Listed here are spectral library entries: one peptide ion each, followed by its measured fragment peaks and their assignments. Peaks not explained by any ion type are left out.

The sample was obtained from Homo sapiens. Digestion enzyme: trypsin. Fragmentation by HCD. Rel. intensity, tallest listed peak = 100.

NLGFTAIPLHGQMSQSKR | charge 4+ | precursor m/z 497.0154
104.053  17 imm M; 110.071  32 imm H; 120.080  55 imm F; 175.118  14 y1; 200.138  85 a2; 228.133  28 b2; 285.154  7 b3; 288.132  10 internal GFT-H2O; 306.144  8 internal GFT; 423.554  13 y11^3
529.759  49 y9^2; 605.328  9 y5; 625.337  9 b12^2; 634.826  100 y11^2; 691.368  26 y12^2; 726.882  13 y13^2; 727.390  14 y13^2 M+1; 736.373  10 y6; 777.410  18 y14^2; 921.449  32 y8
1058.509  13 y9
Est. probability: 99%

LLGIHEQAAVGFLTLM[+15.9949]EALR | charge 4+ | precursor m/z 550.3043
110.072  4 imm H; 120.081  100 imm F; 158.093  4 y1-NH3; 175.118  30 y1; 187.144  11 internal LT-CO; 197.129  8 internal LT-H2O; 199.180  64 a2; 215.138  4 internal LT; 227.175  10 b2; 288.203  12 y2
318.160  6 y5^2; 359.239  33 y3; 374.703  6 y6^2; 375.203  7 internal AVGF; 470.273  6 y4-H2O; 488.281  43 y4; 571.319  78 y5-CH4SO; 635.315  73 y5; 684.403  35 y6-CH4SO; 748.404  9 y6
785.452  22 y7-CH4SO; 849.441  10 y7; 933.512  20 b9; 944.519  7 y8-H2O; 1089.593  11 b11
Est. probability: 99%

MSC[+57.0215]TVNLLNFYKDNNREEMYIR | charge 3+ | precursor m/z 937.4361
104.053  15 imm M; 133.042  19 imm C(cam); 175.118  14 y1; 191.084  11 a2; 219.079  12 b2; 361.098  22 b3-H2O; 379.108  7 b3; 462.144  10 b4-H2O; 480.156  9 b4; 561.213  7 b5-H2O
582.306  6 y4; 612.789  15 y9^2; 670.300  6 y10^2; 806.346  5 b7; 815.882  7 y12^2; 816.385  10 y12^2 M+1; 864.742  10 y20^3; 865.079  20 y20^3 M+1; 889.418  11 y13^2; 893.755  8 y21^3
901.431  6 b8-H2O; 946.436  36 y14^2; 1002.980  40 y15^2; 1003.479  58 y15^2 M+1; 1059.523  19 y16^2; 1060.020  30 y16^2 M+1; 1108.031  14 y17-NH3^2; 1116.542  65 y17^2; 1117.043  100 y17^2 M+1; 1157.569  5 y18-NH3^2
1158.070  8 y18-NH3^2 M+1; 1166.077  24 y18^2; 1166.578  39 y18^2 M+1; 1208.085  6 y19-NH3^2; 1216.607  24 y19^2; 1224.578  6 y9; 1340.138  6 y21^2; 1340.629  12 y21^2 M+1
Est. probability: 99%

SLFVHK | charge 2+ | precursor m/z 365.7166
110.071  16 imm H; 120.081  14 imm F; 129.102  15 y1-H2O; 130.086  6 y1-NH3; 147.113  8 y1; 173.128  100 a2; 183.112  1 b2-H2O; 201.123  11 b2; 237.134  7 internal VH; 265.657  1 y4^2
266.161  13 y2-H2O; 284.171  29 y2; 322.197  2 y5^2; 348.189  1 b3; 383.239  9 y3; 384.202  23 internal FVH; 512.299  2 y4-H2O; 530.308  56 y4; 643.392  3 y5
Est. probability: 98%